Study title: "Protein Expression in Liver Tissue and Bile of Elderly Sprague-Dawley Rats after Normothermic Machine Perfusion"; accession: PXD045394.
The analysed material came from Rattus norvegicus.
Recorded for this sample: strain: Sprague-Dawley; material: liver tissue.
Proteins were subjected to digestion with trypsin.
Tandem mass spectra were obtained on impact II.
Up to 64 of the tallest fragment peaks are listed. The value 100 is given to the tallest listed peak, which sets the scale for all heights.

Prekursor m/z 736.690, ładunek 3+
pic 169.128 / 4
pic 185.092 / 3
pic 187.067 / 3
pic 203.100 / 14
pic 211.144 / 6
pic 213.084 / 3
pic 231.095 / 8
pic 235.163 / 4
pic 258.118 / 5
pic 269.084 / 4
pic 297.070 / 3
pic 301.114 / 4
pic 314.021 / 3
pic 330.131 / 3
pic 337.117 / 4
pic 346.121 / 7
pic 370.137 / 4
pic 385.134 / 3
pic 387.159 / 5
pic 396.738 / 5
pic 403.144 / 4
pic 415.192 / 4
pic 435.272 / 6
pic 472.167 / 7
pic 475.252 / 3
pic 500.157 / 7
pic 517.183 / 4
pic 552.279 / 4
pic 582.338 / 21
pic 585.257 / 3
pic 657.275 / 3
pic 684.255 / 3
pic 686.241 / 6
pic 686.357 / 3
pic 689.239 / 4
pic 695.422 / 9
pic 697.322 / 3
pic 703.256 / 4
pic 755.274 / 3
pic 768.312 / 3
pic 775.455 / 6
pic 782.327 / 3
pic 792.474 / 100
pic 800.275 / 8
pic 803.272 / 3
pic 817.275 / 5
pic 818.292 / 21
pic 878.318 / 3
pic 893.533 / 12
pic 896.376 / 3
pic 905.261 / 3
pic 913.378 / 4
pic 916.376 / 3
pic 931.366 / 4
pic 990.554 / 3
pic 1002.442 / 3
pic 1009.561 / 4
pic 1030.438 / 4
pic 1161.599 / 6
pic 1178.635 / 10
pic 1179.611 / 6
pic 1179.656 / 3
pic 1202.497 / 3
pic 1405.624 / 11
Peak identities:
a2	203.100
int(PI)	211.144
b2-H2O	213.084
b2	231.095
b3	346.121
b4-H2O	385.134
int(GNNT)	387.159
y6++	396.738
b4	403.144
int(WDL)	415.192
y3	435.272
b5-NH3	500.157
b5	517.183
y4	582.338
b6-NH3	686.241
y5	695.422
b6	703.256
y6-NH3	775.455
y6	792.474
b7-H2O	800.275
b7	818.292
y7	893.533
b8-H2O	913.378
b8	931.366
y8-NH3	990.554
a9	1002.442
b9	1030.438
y10-NH3	1161.599
y10	1178.635
Ranked matches:
1) TEDGNWDLVGNNTPIFFIR, 0.99
Calculated monoisotopic mass: 2207.0647 Da
Explained intensity: 69%
Cleavages seen: 13 of 18
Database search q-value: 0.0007
Measured neutral mass: 2207.048 Da
Termini: one end was not made by the enzyme